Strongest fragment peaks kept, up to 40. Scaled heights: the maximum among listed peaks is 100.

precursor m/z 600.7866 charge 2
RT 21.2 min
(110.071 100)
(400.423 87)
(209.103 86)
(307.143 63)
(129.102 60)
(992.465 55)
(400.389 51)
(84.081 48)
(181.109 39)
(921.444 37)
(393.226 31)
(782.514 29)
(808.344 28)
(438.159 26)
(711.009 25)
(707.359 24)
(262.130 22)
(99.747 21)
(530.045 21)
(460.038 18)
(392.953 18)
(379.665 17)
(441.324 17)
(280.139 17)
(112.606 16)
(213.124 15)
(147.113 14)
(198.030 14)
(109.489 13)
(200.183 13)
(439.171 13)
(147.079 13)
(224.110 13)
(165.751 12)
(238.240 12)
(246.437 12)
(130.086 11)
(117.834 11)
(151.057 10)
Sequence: HAAIVSDEAC(cam)K (prob. 99%)
Formula: C49H81N15O18S; Calculated monoisotopic mass: 1199.5605 Da; Precursor error: -1.5 ppm; Explained intensity: 54%
Identified fragments: 84.081 (imm. K-NH3); 110.071 (imm. H); 129.102 (y1-H2O); 130.086 (y1-NH3); 147.113 (y1); 181.109 (a2); 209.103 (b2); 262.130 (b3-H2O); 280.139 (b3); 307.143 (y2); 393.226 (b4); 808.344 (y7); 921.444 (y8); 992.465 (y9)

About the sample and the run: Sampled organism(s): Schistosoma mansoni. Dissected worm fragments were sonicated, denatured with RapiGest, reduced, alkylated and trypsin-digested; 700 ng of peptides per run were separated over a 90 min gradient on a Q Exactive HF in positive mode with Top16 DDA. Sample conditions: material: esophageal fragment of adult worm; time: adult, 45 days after mouse infection. Cleaved with trypsin. Instrument of acquisition: Q Exactive HF.